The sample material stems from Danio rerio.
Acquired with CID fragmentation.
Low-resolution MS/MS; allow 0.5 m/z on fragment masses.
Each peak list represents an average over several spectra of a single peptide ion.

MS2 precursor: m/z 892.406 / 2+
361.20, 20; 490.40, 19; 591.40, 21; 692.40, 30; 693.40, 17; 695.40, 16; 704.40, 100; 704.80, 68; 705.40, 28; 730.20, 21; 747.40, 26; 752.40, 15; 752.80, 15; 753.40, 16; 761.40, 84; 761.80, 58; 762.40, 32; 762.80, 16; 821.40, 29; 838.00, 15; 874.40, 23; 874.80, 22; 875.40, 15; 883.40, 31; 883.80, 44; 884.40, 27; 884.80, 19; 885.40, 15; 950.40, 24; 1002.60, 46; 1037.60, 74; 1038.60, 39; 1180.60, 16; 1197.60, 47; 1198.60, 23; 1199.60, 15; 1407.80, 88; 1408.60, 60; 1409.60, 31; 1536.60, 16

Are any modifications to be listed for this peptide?
Affirmative: carbamidomethylation on C6.

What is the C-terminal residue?
Lysine, K.

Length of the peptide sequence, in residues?
Length: 15 residues.

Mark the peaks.
mz,ion
704.40,y12(2+)
1407.80,y12
761.40,y13(2+)
1037.60,y9
1197.60,y10
883.80,precursor-H2O(2+)
1038.60,y9 13C
692.40,y6
821.40,y7
747.40,b6
950.40,y8
1198.60,y10 13C
591.40,y5
730.20,b6-NH3
361.20,y3
490.40,y4
693.40,y6 13C
1180.60,y10-NH3
695.40,y12-H2O(2+)
1536.60,b13
752.40,y13-H2O(2+)

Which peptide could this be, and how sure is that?
- DFNPLC(+57.02)SEETTEITK	0.99

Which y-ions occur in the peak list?
y3, y4, y5, y6, y7, y8, y9, y10, y12 and y13.